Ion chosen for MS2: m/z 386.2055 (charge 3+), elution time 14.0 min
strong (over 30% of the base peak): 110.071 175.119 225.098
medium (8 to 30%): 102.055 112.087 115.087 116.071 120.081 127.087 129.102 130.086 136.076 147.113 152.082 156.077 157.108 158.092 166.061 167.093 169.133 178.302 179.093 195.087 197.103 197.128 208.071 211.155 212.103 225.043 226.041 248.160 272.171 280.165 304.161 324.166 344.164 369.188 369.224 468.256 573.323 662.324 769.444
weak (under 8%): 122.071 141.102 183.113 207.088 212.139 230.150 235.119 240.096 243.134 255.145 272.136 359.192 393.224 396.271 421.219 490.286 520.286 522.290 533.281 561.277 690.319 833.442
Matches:
1. VSHPVM(ox)LETK (prob. 90%)
Modifications: oxidation on M6
Chemical formula: C50H85N13O16S
Precursor mass error: -1.0 ppm
Share of listed intensity explained: 33%
Backbone bonds with an ion: 6 of 9
From protein: N-myc downstream regulated (O3P69_004730, A0AAW0UAY8)
Protein positions: 48-57
Measured neutral mass: 1155.595 Da
Termini: one end was not made by the enzyme
What each peak is:
110.071 → imm H
129.102 → y1-18
344.164 → internal-PVM(ox)
248.160 → y2
769.444 → y7-64
147.113 → y1
130.086 → y1-17
573.323 → y5-64
324.166 → b3
102.055 → imm E
116.071 → y2-17^2+
359.192 → y3-18
393.224 → a4
520.286 → b5
230.150 → y2-18
833.442 → y7
490.286 → y4
421.219 → b4

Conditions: Origin (species): Scylla paramamosain. Digestion: trypsin. Spectra from Orbitrap Fusion Lumos, fragmentation method HCD.